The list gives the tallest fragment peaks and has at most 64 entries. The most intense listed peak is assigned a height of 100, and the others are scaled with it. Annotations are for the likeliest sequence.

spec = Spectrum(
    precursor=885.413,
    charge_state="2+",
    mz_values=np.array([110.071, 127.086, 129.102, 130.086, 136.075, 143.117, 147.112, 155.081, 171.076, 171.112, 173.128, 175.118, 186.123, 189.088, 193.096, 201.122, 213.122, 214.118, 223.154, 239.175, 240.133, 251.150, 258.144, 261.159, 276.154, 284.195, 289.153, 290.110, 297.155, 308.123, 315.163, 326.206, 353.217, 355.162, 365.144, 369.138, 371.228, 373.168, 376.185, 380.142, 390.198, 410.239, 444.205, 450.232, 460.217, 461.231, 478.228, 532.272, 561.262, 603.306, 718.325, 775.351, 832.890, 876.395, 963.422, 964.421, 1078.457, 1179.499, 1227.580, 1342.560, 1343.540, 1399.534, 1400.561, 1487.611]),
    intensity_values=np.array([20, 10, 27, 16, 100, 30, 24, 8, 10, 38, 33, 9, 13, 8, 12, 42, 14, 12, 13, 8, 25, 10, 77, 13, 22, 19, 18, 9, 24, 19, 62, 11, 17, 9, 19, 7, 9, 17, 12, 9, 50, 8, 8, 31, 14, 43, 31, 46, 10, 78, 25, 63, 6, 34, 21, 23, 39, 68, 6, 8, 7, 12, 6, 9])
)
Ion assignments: immonium Y = 136.075, y6 = 603.306, y2-H2O = 258.144, y12 = 1179.499, y8 = 775.351, int GISG = 315.163, y3 = 390.198, y5 = 532.272, y4 = 461.231, int IS = 201.122, y11 = 1078.457, b2 = 171.112, y9 = 876.395, int IS-CO = 173.128, a2 = 143.117, y1-H2O = 129.102, y7 = 718.325, y1 = 147.112, y10 isotope = 964.421, y2 = 276.154, y10 = 963.422, b3 = 284.195, int SGY = 308.123, y3-NH3 = 373.168, b4-H2O = 353.217, y1-NH3 = 130.086, int AAA = 214.118, int ST-H2O = 171.076, b4 = 371.228, int YTD = 380.142, int SGY-H2O = 290.110, y4-NH3 = 444.205, y13 = 1342.560, b5-H2O = 410.239, int ST = 189.088
Match: IGISGYTDSTGN(deam)AAANEK (firm)
Modifications: deamidation on N12; Order not fixed by the main ion series: I1-G2

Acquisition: The proteins had been digested by trypsin. Instrument: Q Exactive. Fragments with a clear isotope pattern were recalculated as singly charged ions.